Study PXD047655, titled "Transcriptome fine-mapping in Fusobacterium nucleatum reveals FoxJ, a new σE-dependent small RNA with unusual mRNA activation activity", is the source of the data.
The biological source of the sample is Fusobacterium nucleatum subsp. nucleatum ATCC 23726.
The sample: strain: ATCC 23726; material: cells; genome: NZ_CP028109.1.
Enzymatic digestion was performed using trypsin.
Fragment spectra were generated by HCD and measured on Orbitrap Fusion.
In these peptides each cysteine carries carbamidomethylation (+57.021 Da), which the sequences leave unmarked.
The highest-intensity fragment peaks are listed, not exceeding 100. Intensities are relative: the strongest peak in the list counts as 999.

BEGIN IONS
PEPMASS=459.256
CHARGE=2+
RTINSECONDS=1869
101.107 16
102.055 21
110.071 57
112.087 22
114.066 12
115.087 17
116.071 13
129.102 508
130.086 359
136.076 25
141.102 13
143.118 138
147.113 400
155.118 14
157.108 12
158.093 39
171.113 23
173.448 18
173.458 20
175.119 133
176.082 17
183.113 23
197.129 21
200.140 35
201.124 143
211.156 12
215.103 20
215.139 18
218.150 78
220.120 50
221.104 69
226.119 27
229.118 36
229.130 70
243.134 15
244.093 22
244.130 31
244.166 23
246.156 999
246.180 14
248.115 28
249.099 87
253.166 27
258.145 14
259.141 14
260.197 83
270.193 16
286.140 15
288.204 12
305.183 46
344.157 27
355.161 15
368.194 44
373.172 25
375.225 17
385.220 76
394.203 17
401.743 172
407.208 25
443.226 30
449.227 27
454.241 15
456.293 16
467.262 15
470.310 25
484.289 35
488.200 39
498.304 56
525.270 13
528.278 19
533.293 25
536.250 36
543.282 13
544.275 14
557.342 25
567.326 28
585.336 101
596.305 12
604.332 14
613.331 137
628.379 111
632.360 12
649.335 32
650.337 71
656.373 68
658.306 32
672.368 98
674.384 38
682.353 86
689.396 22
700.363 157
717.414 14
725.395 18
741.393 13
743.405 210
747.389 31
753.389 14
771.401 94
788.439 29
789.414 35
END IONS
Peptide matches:
* DIRVESAK (prob. 0.99)
PTMs: none
Formula: C38H68N12O14
Theoretical neutral mass: 916.4978 Da
Matched intensity: 49%
Bond coverage: 7 of 7
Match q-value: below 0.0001
Source protein: POTRA domain protein, FtsQ-type (HMPREF0397_0493, D5RBA8)
Residues: 77-84
Taxon: Fusobacterium nucleatum
Ions assigned:
  101.107 imm. K
  102.055 imm. E
  112.087 imm. R-NH3
  129.102 y1-H2O
  130.086 y1-NH3
  147.113 y1
  200.140 y2-H2O
  201.124 a2
  218.150 y2
  229.118 b2
  258.145 y5-H2O(2+)
  305.183 y3
  368.194 b3-NH3
  385.220 b3
  401.743 y7(2+)
  456.293 a4
  467.262 b4-NH3
  484.289 b4
  498.304 IRVE internal
  533.293 y5
  585.336 a5
  596.305 b5-NH3
  613.331 b5
  672.368 y6-NH3
  682.353 b6-H2O
  689.396 y6
  700.363 b6
  743.405 a7
  753.389 b7-H2O
  771.401 b7